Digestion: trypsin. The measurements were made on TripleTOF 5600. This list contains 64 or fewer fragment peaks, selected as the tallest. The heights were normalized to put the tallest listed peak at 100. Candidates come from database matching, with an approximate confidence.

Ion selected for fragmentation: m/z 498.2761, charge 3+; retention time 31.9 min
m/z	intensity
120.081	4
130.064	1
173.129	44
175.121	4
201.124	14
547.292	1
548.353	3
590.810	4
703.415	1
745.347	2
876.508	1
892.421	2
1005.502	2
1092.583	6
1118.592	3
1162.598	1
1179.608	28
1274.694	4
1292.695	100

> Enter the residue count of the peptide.
Length: 13 residues.

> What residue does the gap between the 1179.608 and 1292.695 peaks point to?
The step is 113.087; leucine or isoleucine (L/I) has residue mass 113.084 and matches it.

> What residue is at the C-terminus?
R (arginine).

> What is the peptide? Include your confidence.
SLLSSEGRDFLIR (prob. 99%)

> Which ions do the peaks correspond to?
1292.695: y_11, 173.129: a_2, 1179.608: y_10, 201.124: b_2, 1092.583: y_9, 175.121: y_1, 120.081: imm(F), 1274.694: y_11-H2O, 548.353: y_4, 876.508: y_7, 1162.598: y_10-NH3

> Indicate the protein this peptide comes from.
protein-disulfide reductase (E6C27_scaffold64G001300, A0A5A7T778), residues 11 to 23; the same sequence is also encoded elsewhere (other genes: 1).

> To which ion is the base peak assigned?
Ion: y_11. m/z: 1292.695. Corresponds to the last 11 residues (LSSEGRDFLIR), charge 1+.

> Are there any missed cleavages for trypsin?
1, after R8.